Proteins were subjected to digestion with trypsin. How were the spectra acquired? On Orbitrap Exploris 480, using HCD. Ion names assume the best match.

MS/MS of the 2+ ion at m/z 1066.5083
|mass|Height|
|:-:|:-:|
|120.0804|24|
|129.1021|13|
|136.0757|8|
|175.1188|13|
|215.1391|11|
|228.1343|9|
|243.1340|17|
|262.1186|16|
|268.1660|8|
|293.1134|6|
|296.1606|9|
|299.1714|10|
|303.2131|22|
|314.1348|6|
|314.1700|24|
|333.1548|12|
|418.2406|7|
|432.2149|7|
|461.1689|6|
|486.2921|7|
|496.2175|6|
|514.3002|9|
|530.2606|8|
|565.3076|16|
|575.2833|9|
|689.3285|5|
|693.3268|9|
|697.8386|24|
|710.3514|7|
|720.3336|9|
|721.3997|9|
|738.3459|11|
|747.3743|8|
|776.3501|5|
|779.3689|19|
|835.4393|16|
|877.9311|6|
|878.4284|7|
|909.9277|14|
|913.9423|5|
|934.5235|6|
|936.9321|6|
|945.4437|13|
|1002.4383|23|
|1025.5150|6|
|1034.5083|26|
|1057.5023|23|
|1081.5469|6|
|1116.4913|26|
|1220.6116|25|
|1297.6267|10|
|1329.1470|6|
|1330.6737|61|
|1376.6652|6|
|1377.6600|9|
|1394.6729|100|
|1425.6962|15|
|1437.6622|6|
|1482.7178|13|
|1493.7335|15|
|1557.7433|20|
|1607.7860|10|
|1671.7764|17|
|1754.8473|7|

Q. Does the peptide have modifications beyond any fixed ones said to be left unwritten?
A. Yes, the peptide carries oxidation on M10.

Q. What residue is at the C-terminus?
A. Lysine, symbol K.

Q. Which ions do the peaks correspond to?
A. y2 +RK 303.2131 | y3 +D 418.2406 | y4 +F 565.3076 | y6 +GV 721.3997 | y7 +N 835.4393 | y9 +M[+15.9949]V 1081.5469 | y11 +SE 1297.6267 | y12 +P 1394.6729 | y12 2+ 697.8386 | y13 +Y 1557.7433 | y13 2+ 779.3689 | y14 +N 1671.7764 | y15 2+ +F 909.9277 | y16 2+ +A 945.4437 | b2 +EL 243.1340 | b3 +A 314.1700 | b5 +FN 575.2833 | b6 +Y 738.3459 | y1-H2O 129.1021 | y12-CH4SO 1330.6737 | y12-H2O 1376.6652 | y12-NH3 1377.6600 | y12-NH3 2+ 689.3285 | y13-CH4SO 1493.7335 | y13-CH4SO 2+ 747.3743 | y14-CH4SO 1607.7860 | y15-CH4SO 1754.8473 | y15-CH4SO 2+ 877.9311 | y16-NH3 2+ 936.9321 | b3-H2O 296.1606 | b6-H2O 720.3336 | a2 215.1391 | a6 710.3514 | p-CH4SO 2+ 1034.5083 | p-H2O 2+ 1057.5023 | FN internal 262.1186 | PSE internal 314.1348 | AFN internal 333.1548 | PSEM[+15.9949] internal 461.1689 | AFNY internal 496.2175 | F immonium 120.0804 | Y immonium 136.0757 | y15-CH4SO 2+ isotope 878.4284

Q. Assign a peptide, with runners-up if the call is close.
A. ELAFNYPSEM[+15.9949]VNGVFDRK
Certainty: 0.99

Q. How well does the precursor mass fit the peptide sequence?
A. We calculate m/z 1066.5095, so the error is -1.1 ppm.

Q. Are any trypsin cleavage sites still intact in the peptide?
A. Yes, 1; the enzyme did not cut after R17.

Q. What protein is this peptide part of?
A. Cupin type-1 domain-containing protein (LOC100787186, I1L860, Glycine max), residues 467 to 484.

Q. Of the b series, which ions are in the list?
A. b2, b3, b5 and b6.